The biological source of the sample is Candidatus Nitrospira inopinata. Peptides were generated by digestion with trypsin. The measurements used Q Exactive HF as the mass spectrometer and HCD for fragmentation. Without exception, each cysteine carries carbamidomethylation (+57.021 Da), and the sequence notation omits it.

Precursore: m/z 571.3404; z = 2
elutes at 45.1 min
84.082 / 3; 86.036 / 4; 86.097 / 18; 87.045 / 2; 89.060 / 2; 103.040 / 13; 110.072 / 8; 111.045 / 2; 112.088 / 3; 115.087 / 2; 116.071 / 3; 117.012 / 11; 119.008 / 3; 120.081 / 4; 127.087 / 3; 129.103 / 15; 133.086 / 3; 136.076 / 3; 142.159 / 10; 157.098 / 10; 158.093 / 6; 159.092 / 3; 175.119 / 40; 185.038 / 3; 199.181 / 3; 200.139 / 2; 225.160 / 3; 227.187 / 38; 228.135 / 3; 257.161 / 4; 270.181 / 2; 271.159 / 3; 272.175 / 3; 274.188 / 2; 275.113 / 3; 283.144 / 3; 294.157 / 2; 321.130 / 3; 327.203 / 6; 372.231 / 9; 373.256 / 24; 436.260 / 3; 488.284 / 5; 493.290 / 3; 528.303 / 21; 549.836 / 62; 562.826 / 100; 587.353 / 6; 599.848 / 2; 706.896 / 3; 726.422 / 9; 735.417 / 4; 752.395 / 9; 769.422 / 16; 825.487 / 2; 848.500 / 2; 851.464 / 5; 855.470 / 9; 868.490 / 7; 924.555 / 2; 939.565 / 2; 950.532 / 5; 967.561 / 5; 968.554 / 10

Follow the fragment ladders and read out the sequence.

From precursor m/z 571.3404 and charge 2+, the neutral mass comes to 1140.666 Da.

y ladder from the C-terminus, baseline water + proton = 19.018:
y1 175.119: +156.101 = R
y2 274.188: +99.069 = V
y3 373.256: +99.068 = V
y4 488.284: +115.028 = D
y5 587.353: +99.069 = V
The whole peptide (MH+) lies 554.32 above the last y ion, matching an unresolved gap

b fragments, read from the N-terminus, starting with one proton (1.007):
b(n) 157.098: +156.091 = a gap consistent with R, or G + V
b(n) 270.181: +113.083 = L/I
b(n) 769.422: +499.241 = an unresolved gap
b(n) 868.490: +99.068 = V
b(n) 967.561: +99.071 = V
The gap from the last b ion to the whole peptide (MH+, less water) is 156.10, which corresponds to R

Given the precursor mass, the b ion at 270.181 and the y ion at 587.353 break bonds that are 285.15 apart: a gap consistent with E + R, or V + W

So far the sequence reads [gap 156.091]L[gap 285.15]VDVVR, with masses in place of the unread parts. I and L are not distinguished.

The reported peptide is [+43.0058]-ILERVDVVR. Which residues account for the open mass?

156.091 Da is [+43.0058]-I, whose residues add up to 156.090.
285.15 Da is ER, whose residues add up to 285.144.
Its calculated mass is 1140.662 Da, and the precursor gives 1140.666.

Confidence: 90%
Fragment matches: 86.097 -> Imm-L/I | 112.088 -> Imm-R-NH3 | 129.103 -> a1 | 157.098 -> b1 | 158.093 -> y1-NH3 | 175.119 -> y1 | 257.161 -> y2-NH3 | 270.181 -> b2 | 274.188 -> y2 | 372.231 -> y6²⁺ | 373.256 -> y3 | 488.284 -> y4 | 493.290 -> y8²⁺ | 562.826 -> precursor-NH3²⁺ | 587.353 -> y5 | 726.422 -> y6-NH3 | 752.395 -> b6-NH3 | 769.422 -> b6 | 851.464 -> b7-NH3 | 855.470 -> y7-NH3 | 868.490 -> b7 | 939.565 -> a8 | 950.532 -> b8-NH3 | 967.561 -> b8 | 968.554 -> y8-NH3